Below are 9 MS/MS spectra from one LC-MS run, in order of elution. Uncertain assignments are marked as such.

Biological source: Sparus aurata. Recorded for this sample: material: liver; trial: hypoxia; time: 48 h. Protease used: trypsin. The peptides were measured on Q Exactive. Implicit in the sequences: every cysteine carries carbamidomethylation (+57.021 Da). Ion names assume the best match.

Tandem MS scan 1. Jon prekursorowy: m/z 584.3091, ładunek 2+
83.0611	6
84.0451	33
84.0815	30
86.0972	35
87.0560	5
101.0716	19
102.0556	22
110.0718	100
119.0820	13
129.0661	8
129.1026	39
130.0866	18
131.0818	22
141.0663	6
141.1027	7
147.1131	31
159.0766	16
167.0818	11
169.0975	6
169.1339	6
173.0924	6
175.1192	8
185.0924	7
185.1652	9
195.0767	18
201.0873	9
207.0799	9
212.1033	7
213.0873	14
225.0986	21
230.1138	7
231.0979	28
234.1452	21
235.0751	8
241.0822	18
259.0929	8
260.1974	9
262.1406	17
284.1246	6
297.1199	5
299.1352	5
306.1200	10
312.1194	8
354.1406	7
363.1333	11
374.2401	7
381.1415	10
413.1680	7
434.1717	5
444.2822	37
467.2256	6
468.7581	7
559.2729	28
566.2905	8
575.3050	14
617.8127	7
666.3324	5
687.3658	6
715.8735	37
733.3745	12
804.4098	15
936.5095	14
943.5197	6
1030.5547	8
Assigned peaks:
84.0451	imm(E-H2O)
84.0815	imm(K-NH3)
86.0972	imm(L/I)
87.0560	imm(N)
101.0716	imm(Q)
102.0556	imm(E)
110.0718	imm(H)
129.1026	y1-H2O
130.0866	y1-NH3
147.1131	y1
225.0986	b2
260.1974	y2
354.1406	b3
374.2401	y3
467.2256	b4
575.3050	p-H2O++
943.5197	y8
1030.5547	y9
Candidates:
1. HSEIQQANLK: high

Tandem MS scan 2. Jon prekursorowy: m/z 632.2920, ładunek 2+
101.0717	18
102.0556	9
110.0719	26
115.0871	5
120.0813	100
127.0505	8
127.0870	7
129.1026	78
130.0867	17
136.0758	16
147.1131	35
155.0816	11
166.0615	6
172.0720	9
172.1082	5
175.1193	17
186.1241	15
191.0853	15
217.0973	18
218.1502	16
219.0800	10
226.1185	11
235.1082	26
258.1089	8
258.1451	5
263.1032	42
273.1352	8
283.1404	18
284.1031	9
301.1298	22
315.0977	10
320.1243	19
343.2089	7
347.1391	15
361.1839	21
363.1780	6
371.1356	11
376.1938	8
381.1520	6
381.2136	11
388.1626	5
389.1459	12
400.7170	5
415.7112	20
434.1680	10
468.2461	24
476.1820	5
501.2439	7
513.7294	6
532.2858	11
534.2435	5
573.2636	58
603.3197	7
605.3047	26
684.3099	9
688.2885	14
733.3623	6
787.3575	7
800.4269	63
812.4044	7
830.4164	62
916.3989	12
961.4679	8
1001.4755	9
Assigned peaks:
101.0717	imm(Q)
110.0719	imm(H)
120.0813	imm(F)
129.1026	y1-H2O
130.0867	y1-NH3
136.0758	imm(Y)
147.1131	y1
172.0720	int GN
218.1502	y2
226.1185	int PQ
235.1082	a2
263.1032	b2
320.1243	b3
363.1780	int PQH
381.2136	y3
388.1626	int HSY
415.7112	y7++
434.1680	b4
468.2461	y4
501.2439	y9++
605.3047	y5
684.3099	int PQHSYA
733.3623	y6
812.4044	y7-H2O
830.4164	y7
1001.4755	y9
Candidates:
1. FDGNPQHSYAK: high

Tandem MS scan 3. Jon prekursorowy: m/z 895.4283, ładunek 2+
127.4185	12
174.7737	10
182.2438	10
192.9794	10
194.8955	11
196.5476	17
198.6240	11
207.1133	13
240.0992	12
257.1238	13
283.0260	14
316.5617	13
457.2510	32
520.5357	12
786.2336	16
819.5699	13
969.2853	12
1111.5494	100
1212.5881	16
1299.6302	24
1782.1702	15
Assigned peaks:
207.1133	a2
257.1238	int QQ
457.2510	y4
1111.5494	y11
1212.5881	y12
1299.6302	y13
Candidates:
1. SFQQSTPAASQEAPGQR: fairly high

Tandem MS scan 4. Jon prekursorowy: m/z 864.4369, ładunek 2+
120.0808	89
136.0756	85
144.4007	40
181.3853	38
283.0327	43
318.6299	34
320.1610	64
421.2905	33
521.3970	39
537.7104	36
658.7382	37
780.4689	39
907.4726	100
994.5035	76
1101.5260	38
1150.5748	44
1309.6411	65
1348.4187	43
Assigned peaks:
120.0808	imm(F)
320.1610	b3
907.4726	y9
994.5035	y10
1309.6411	y13
Candidates:
1. TAFVTDVSPSSVTTTSK: fairly high

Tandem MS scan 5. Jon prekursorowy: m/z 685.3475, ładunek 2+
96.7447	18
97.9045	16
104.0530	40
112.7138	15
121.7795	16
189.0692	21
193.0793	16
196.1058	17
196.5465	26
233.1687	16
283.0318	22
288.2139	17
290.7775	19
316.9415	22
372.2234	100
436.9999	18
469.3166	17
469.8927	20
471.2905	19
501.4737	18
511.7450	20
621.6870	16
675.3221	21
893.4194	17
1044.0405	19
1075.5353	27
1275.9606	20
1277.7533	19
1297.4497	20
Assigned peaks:
104.0530	imm(M)
189.0692	b2
372.2234	y3
471.2905	y4
Candidates:
1. MGMTTYTIVPQK: fairly high

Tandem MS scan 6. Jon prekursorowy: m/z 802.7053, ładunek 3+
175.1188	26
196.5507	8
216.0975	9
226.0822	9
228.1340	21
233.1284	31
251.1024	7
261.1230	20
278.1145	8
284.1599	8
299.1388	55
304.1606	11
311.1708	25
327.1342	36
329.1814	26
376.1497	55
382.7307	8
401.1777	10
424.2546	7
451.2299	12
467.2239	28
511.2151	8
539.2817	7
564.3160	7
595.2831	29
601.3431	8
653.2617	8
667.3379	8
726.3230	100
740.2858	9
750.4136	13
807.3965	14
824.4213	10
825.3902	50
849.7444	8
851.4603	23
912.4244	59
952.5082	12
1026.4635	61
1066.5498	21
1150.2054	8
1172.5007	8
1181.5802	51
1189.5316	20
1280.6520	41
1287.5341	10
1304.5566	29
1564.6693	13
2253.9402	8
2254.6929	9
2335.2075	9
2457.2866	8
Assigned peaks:
175.1188	y1
216.0975	int NT
228.1340	b2
233.1284	int PY-CO
261.1230	int PY
278.1145	int YN
304.1606	y2
311.1708	b3-H2O
329.1814	b3
376.1497	int PYD
401.1777	int NQGT
424.2546	b4-H2O
467.2239	y3
539.2817	b5-NH3
595.2831	y4
667.3379	b6-NH3
726.3230	y5
740.2858	int PYDYNS
824.4213	b8-H2O
825.3902	y6
912.4244	y7
1026.4635	y8
1172.5007	y9-NH3
1189.5316	y9
1287.5341	y10-NH3
1304.5566	y10
1564.6693	y12
Candidates:
1. INTLNQGTPYDYNSVMQYER: high

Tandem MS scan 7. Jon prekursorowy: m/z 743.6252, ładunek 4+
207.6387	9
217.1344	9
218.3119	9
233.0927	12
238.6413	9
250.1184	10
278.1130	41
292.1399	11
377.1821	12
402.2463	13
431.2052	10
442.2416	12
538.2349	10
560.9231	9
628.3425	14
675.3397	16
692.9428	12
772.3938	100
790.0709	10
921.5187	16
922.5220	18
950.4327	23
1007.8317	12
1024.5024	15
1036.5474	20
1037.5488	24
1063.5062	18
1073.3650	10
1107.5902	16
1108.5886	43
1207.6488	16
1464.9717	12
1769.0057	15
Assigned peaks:
292.1399	b3
402.2463	y3
431.2052	int PFW
675.3397	y6
772.3938	y7
950.4327	b10
1063.5062	b11
Candidates:
1. GPHLSQTDGGIPFWIHTGNAIPSADQVR: low

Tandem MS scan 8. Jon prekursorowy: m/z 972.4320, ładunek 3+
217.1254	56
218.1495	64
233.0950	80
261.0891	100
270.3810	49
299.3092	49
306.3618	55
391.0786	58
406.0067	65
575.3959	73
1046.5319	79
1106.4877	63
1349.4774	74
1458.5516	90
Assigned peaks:
218.1495	y2
233.0950	a2
261.0891	b2
1046.5319	y9
1458.5516	b12
Candidates:
1. MEMFFKDDANNDPQWSEEQLLEAK: low

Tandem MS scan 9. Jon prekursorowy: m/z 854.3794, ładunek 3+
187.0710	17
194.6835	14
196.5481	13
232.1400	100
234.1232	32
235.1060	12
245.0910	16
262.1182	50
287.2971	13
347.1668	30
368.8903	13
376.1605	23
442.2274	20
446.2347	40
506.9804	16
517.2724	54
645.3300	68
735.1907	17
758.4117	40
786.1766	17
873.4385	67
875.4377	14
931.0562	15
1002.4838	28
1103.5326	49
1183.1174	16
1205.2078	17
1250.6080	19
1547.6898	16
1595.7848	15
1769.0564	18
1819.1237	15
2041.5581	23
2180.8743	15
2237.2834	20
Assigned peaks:
187.0710	int GE
232.1400	y2
234.1232	a2
245.0910	b2-NH3
262.1182	b2
347.1668	y3
376.1605	b3
446.2347	y4
517.2724	y5
645.3300	y6
758.4117	y7
873.4385	y8
1002.4838	y9
1103.5326	y10
1250.6080	y11
1547.6898	y14-H2O
Candidates:
1. NFNMDFNIGEEFTEDLQAVDGR: high